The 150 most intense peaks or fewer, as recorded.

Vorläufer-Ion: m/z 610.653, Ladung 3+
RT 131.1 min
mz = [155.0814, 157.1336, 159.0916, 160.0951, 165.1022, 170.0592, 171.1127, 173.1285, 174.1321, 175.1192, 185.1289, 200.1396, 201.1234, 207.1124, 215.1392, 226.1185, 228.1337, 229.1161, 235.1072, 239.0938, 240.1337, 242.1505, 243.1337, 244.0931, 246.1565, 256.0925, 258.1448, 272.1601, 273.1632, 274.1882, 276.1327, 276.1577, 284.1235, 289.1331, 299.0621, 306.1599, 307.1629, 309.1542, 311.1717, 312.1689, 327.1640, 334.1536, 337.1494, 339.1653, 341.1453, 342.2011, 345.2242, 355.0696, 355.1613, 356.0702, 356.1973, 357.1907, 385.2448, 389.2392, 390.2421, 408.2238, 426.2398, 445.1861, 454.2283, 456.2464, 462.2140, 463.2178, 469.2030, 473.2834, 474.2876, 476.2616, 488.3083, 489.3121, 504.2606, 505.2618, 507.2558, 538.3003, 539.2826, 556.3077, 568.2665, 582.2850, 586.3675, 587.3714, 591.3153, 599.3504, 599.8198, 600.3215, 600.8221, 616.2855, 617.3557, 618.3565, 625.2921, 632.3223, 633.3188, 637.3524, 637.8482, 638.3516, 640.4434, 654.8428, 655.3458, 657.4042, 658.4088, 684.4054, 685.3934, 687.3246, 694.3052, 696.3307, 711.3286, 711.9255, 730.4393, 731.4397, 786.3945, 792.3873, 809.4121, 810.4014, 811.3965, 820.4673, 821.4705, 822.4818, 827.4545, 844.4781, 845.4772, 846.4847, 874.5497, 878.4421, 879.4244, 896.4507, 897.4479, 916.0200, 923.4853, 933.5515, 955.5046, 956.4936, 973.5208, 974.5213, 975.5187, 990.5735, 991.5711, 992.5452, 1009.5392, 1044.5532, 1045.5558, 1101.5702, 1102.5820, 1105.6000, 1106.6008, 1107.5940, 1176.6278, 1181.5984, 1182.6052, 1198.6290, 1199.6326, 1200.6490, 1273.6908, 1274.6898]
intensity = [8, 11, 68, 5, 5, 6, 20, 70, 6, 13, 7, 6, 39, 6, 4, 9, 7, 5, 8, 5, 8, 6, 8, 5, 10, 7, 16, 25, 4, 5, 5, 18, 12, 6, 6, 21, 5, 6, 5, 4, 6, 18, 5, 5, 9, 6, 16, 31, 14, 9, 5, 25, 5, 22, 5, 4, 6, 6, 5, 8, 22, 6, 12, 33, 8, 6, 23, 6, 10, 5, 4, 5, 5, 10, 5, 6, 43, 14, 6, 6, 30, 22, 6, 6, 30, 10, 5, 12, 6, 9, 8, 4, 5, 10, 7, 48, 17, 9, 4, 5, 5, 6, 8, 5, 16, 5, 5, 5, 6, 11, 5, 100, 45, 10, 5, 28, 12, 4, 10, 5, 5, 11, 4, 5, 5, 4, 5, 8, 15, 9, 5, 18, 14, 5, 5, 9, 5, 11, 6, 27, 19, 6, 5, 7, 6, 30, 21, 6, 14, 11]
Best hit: AVWFQPGAENLEVIEK, secure
Mods: none; Molecular formula: C85H128N20O25; Monoisotopic mass: 1828.9359 Da; Protein's organism: Aquifex aeolicus; Order not fixed by the main ion series: A1-V2, E15-K16
Fragment assignments: 159.0916 [Imm-W], 160.0951 [Imm-W iso1], 171.1127 [b(2)], 226.1185 [int(PGA)], 258.1448 [y(2)-H2O], 276.1577 [y(2)], 342.2011 [int(LEV)], 355.1613 [int(PGAE)], 357.1907 [b(3)], 389.2392 [y(3)], 390.2421 [y(3) iso1], 456.2464 [int(NLEV)], 462.2140 [int(WFQ)], 463.2178 [int(WFQ) iso1], 469.2030 [int(PGAEN)], 488.3083 [y(4)], 489.3121 [y(4) iso1], 504.2606 [b(4)], 505.2618 [b(4) iso1], 582.2850 [int(PGAENL)], 591.3153 [y(11)-NH3^2], 599.8198 [y(11)^2], 600.3215 [y(11)^2 iso1], 600.8221 [y(11)^2 iso2], 617.3557 [y(5)], 618.3565 [y(5) iso1], 632.3223 [b(5)], 654.8428 [y(12)-H2O^2], 655.3458 [y(12)-H2O^2 iso1], 730.4393 [y(6)], 731.4397 [y(6) iso1], 786.3945 [b(7)], 827.4545 [y(7)-NH3], 844.4781 [y(7)], 845.4772 [y(7) iso1], 846.4847 [y(7) iso2], 955.5046 [y(8)-H2O], 956.4936 [y(8)-NH3], 973.5208 [y(8)], 974.5213 [y(8) iso1], 975.5187 [y(8) iso2], 1044.5532 [y(9)], 1045.5558 [y(9) iso1], 1101.5702 [y(10)], 1102.5820 [y(10) iso1], 1181.5984 [y(11)-NH3], 1182.6052 [y(11)-NH3 iso1], 1198.6290 [y(11)], 1199.6326 [y(11) iso1]

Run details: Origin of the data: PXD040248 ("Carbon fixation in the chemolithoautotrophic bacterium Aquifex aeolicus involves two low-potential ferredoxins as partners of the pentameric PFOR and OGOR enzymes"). Organism: Aquifex aeolicus. Recorded for this sample: strain: VF5; material: cells; medium: SME mineral medium with thiosulfate under H2/CO2; time: late exponential phase; extract: total protein extract (5% SDS), S-Trap digestion. Proteins were proteolysed with trypsin. Instrument used: Q Exactive. Fragmentation used: HCD.